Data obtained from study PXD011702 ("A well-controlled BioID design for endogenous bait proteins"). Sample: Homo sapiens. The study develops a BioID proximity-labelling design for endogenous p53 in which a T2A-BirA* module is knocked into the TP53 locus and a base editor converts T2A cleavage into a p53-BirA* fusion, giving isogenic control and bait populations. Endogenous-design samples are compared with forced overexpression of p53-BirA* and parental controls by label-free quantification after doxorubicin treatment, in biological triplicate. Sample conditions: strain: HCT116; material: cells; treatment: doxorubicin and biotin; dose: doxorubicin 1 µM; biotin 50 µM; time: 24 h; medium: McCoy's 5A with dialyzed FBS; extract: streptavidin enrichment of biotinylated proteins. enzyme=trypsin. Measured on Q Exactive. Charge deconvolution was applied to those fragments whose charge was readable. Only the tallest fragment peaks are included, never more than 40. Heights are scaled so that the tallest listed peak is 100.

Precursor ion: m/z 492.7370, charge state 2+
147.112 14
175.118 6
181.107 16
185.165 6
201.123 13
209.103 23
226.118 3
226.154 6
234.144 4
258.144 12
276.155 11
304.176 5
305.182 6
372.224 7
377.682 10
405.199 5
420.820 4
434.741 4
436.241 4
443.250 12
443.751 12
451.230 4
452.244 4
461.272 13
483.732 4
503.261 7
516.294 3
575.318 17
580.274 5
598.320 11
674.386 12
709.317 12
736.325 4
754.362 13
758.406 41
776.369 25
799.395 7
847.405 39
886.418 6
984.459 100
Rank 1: HALEEEEK, probability 0.99
Modifications: none
Chemical formula: C41H65N11O17
Precursor error: +3.5 ppm
Intensity explained: 55%
Protein: DNA polymerase epsilon catalytic subunit A (POLE, Q07864)
Measured neutral mass: 983.459 Da
Residues the ladder does not order: L3-E4
Annotation:
147.112 14 y1
175.118 6 none
181.107 16 a2
185.165 6 none
201.123 13 none
209.103 23 b2
226.118 3 b4^2
226.154 6 none
234.144 4 none
258.144 12 y2-H2O
276.155 11 y2
304.176 5 b3-H2O
305.182 6 none
372.224 7 none
377.682 10 none
405.199 5 y3
420.820 4 none
434.741 4 none
436.241 4 none
443.250 12 none
443.751 12 none
451.230 4 b4
452.244 4 none
461.272 13 none
483.732 4 precursor-H2O^2
503.261 7 none
516.294 3 none
575.318 17 none
580.274 5 b5
598.320 11 none
674.386 12 none
709.317 12 b6
736.325 4 none
754.362 13 none
758.406 41 none
776.369 25 y6
799.395 7 none
847.405 39 y7
886.418 6 none
984.459 100 precursor